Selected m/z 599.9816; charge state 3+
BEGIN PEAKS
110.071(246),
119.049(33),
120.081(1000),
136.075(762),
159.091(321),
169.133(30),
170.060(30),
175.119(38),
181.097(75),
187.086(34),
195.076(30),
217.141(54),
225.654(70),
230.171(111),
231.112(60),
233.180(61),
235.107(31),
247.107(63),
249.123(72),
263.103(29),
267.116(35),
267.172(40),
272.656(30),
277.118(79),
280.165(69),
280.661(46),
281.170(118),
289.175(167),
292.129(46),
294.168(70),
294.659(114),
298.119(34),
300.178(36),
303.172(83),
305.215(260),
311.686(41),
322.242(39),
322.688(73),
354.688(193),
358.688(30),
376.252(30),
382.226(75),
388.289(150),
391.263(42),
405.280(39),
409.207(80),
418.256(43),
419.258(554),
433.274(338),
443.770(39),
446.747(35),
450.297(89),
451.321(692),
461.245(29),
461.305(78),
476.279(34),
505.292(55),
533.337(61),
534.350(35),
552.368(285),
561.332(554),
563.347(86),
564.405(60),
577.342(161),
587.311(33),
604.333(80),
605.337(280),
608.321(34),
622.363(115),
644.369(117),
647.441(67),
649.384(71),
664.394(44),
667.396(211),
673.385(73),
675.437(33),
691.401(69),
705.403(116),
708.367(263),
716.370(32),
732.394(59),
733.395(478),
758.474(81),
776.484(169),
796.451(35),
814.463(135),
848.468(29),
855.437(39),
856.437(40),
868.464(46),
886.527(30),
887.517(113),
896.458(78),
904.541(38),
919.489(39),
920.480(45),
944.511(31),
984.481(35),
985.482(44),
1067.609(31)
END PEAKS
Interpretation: [TMTpro]-QQM[Oxidation]FEFDTK[TMTpro]
Posterior probability: 99%
Modifications: a TMTpro tag on the N-terminus, oxidation on M3 and a TMTpro tag on K9 | Error: -1.9 ppm | Share of listed intensity explained: 36% | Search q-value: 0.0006 | Neutral mass: 1796.923 Da
Annotation: y1 451.321, y2 552.368, y3 667.396, y4 814.463, b1 433.274, b2 561.332, b3 708.367, b4 855.437, b5 984.481, y3-H2O 649.384, y4-H2O 796.451, b3-CH4SO 644.369, b5-CH4SO 920.480, a1 405.280, a2 533.337, Imm-F 120.081, whole tag 305.215, b4 13C 856.437

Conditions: This one is from Homo sapiens. Sample details: material: cells. Proteins were cut into peptides with trypsin. Fragmentation used: HCD.